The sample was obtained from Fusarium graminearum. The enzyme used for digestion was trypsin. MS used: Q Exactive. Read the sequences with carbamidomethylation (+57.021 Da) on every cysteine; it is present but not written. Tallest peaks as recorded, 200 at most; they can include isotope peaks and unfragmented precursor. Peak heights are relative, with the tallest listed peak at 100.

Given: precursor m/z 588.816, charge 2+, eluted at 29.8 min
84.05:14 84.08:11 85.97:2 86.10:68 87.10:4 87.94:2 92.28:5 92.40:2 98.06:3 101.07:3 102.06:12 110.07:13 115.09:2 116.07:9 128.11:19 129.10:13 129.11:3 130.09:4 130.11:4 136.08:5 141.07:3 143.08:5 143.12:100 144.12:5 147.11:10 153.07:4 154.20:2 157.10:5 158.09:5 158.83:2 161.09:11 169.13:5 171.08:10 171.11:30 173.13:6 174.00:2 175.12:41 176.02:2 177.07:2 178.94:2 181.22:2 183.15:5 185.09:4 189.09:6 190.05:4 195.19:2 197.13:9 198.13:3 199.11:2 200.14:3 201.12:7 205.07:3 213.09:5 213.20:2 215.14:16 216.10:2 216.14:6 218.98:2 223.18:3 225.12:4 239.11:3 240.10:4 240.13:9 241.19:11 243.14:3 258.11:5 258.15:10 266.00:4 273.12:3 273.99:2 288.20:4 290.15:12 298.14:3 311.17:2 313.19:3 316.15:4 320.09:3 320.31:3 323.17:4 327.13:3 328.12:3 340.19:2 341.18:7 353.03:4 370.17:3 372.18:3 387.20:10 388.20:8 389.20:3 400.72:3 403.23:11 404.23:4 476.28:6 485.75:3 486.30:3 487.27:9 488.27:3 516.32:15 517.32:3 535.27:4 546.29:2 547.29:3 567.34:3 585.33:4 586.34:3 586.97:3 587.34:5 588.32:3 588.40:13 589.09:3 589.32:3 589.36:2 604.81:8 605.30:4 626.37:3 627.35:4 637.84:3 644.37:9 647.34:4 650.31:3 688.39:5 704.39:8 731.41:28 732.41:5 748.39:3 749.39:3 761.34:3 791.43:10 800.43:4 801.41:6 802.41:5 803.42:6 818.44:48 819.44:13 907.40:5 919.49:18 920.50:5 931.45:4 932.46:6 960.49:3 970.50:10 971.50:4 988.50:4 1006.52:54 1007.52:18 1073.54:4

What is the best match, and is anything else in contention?
GISTSSQLIDR
Match probability: 99%

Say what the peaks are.
mz,ion
143.12,a2+
86.10,Imm-L/I
1006.52,y9+
818.44,y7+
175.12,y1+
171.11,b2+
731.41,y6+
919.49,y8+
1007.52,y9+ iso1
516.32,y4+
84.05,Imm-Q-NH3
819.44,y7+ iso1
290.15,y2+
403.23,y3+
161.09,int(ST-CO)
258.15,b3+
171.08,int(ST-H2O)
240.13,b3-H2O+
644.37,y5+
341.18,b4-H2O+
201.12,int(IS)
173.13,int(IS-CO)
189.09,int(ST)
801.41,y7-NH3+
732.41,y6+ iso1
144.12,a2+ iso1
802.41,y7-NH3+ iso1
920.50,y8+ iso1
158.09,y1-NH3+
627.35,y5-NH3+
87.10,Imm-L/I iso1
800.43,y7-H2O+
404.23,y3+ iso1
101.07,Imm-Q
517.32,y4+ iso1
273.12,y2-NH3+
400.72,y7-H2O++
216.10,int(SQ)

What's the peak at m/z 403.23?
Ion y3+ is the peak at m/z 403.23: the last 3 residues (IDR), charge 1+.

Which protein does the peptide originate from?
MICOS complex subunit MIC60 (FUG_LOCUS541945, A0A2H3HHQ8, Gibberella zeae), residues 508 to 518.

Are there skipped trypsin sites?
Zero.